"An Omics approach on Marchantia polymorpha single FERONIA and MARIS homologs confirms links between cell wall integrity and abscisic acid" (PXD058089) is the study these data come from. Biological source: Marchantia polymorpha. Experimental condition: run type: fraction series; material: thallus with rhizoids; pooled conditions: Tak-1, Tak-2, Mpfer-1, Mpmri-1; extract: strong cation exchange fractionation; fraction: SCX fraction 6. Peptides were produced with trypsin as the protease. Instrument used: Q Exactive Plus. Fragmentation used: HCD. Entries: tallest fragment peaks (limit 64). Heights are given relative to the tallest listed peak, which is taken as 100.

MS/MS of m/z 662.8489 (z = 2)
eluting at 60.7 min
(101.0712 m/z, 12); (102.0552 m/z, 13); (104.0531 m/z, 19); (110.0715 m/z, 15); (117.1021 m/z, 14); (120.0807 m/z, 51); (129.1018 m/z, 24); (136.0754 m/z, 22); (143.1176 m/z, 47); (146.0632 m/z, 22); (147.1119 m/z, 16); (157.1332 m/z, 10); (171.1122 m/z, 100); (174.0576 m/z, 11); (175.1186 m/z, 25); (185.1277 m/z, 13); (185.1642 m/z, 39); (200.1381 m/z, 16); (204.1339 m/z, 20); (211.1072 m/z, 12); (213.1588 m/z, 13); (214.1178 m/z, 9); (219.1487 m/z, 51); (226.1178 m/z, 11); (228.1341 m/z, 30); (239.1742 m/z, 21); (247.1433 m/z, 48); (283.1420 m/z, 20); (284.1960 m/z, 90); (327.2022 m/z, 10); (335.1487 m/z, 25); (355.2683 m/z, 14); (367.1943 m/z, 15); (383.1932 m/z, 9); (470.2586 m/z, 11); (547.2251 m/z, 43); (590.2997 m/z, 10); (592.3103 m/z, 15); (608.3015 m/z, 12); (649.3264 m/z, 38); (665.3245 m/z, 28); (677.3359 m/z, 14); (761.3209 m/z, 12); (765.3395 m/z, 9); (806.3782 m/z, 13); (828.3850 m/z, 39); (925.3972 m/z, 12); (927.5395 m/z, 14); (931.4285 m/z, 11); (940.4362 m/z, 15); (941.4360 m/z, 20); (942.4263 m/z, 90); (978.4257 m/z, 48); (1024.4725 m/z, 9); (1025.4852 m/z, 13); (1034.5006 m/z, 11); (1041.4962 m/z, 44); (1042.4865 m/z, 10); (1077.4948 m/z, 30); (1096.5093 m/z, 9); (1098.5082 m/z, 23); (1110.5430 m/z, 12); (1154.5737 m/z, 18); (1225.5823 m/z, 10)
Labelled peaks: [(147.1119, "y1 +K"), (204.1339, "y2 +G"), (367.1943, "y3 +Y"), (608.3015, "y5 +P(+15.99)Q"), (665.3245, "y6 +G"), (828.3850, "y7 +Y"), (942.4263, "y8 +N"), (1041.4962, "y9 +V"), (1154.5737, "y10 +L"), (171.1122, "b2 +VA"), (284.1960, "b3 +L"), (129.1018, "y1-H2O"), (925.3972, "y8-NH3"), (1024.4725, "y9-NH3"), (143.1176, "a2"), (327.2022, "int LVN"), (101.0712, "immonium Q"), (136.0754, "immonium Y")]
Call: VALVNYGP(+15.99)QYGK (likely, 70%)